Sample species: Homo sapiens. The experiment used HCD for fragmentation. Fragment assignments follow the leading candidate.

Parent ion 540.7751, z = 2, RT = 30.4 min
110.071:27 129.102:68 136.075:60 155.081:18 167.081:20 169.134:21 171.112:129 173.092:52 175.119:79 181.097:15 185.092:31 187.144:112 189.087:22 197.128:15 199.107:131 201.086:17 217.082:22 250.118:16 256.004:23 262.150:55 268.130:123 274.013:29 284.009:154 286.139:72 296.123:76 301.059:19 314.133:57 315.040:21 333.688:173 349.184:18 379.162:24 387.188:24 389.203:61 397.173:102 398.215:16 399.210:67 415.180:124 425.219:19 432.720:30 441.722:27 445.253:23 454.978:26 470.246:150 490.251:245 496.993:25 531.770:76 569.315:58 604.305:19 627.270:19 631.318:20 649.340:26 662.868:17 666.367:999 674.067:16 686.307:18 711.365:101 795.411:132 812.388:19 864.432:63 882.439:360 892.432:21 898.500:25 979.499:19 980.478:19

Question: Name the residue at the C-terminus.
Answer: Arginine, symbol R.

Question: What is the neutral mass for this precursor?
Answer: 1079.536 Da, where the mass equals 2 times (m/z − 1.00728).

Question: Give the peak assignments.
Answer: 175.12 is y1 +R, 262.15 is y2 +S, 399.21 is y3 +H, 470.25 is y4 +A, 569.32 is y5 +V, 666.37 is y6 +P, 333.69 is y6++, 795.41 is y7 +E, 882.44 is y8 +S, 441.72 is y8++, 979.50 is y9 +P, 490.25 is y9++, 199.11 is b2 +TP, 286.14 is b3 +S, 415.18 is b4 +E, 649.34 is y6-NH3, 389.20 is y7-H2O++, 864.43 is y8-H2O, 432.72 is y8-H2O++, 181.10 is b2-H2O, 268.13 is b3-H2O, 397.17 is b4-H2O, 171.11 is a2, 387.19 is a4, 531.77 is prec-H2O++, 167.08 is internal PS-H2O, 169.13 is internal PV-CO, 185.09 is internal PS, 189.09 is internal SE-CO, 197.13 is internal PV, 217.08 is internal SE, 296.12 is internal PSE-H2O, 314.13 is internal PSE, 110.07 is imm. H

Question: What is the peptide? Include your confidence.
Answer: {"TPSEPVAHSR": "99%"}